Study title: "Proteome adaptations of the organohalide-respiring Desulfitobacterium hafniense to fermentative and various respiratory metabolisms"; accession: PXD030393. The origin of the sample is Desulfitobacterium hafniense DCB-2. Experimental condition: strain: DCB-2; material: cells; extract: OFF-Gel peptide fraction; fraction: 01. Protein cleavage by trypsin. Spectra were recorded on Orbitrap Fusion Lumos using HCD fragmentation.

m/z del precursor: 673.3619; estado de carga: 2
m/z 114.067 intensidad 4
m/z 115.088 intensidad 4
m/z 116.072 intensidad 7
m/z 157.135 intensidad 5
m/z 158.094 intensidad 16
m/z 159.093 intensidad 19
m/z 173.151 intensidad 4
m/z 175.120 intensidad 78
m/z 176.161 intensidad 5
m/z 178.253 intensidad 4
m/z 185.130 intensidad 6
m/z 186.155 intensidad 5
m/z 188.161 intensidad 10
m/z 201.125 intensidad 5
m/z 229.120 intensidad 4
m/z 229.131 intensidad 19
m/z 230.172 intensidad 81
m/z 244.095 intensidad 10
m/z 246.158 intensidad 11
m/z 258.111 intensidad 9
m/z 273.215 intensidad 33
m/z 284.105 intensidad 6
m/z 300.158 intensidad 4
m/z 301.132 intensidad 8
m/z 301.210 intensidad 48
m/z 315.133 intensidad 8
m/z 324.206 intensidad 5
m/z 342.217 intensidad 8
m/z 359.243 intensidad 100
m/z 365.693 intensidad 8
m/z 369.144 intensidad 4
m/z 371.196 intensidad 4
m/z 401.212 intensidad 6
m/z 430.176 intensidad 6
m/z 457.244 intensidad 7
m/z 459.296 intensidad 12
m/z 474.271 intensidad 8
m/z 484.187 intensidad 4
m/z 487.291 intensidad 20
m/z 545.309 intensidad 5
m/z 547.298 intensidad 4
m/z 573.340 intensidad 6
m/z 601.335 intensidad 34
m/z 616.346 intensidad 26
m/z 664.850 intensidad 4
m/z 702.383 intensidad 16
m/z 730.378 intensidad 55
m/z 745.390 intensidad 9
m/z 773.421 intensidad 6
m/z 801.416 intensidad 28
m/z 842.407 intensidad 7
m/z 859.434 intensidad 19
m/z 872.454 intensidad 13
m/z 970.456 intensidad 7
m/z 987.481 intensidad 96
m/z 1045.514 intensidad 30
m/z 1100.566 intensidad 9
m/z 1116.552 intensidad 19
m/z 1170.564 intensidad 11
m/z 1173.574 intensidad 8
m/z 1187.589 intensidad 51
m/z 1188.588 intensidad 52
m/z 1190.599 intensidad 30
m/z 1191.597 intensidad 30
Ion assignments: y1 175.120 | y2 246.158 | y3 359.243 | y4 474.271 | y5 545.309 | y6 616.346 | y7 745.390 | y8 859.434 | y9 1045.514 | b1 301.210 | b2 487.291 | b3 601.335 | b4 730.378 | b5 801.416 | b6 872.454 | b7 987.481 | b8 1100.566 | y1-NH3 158.094 | y2-NH3 229.131 | y3-NH3 342.217 | y4-NH3 457.244 | y8-NH3 842.407 | b7-NH3 970.456 | a1 273.215 | a2 459.296 | a3 573.340 | a4 702.383 | a5 773.421 | prec-NH3^2 664.850 | LA-CO internal 157.135 | LA internal 185.130 | DL-CO internal 201.125 | DL internal 229.120 | NE internal 244.095 | AAD internal 258.111 | ADL internal 300.158 | WN internal 301.132 | NEA internal 315.133 | AADL internal 371.196 | WNE internal 430.176 | imm(W) 159.093 | intact tag 230.172
Putative peptide: (+229.16)-AWNEAADLAR, secure
Modifications: a TMT 6/10/11-plex tag on the N-terminus
Elemental formula: C56[13C]4H93N16[15N]O18
Share of listed intensity explained: 76%
Protein's organism: Desulfitobacterium hafniense
Order taken from the database: none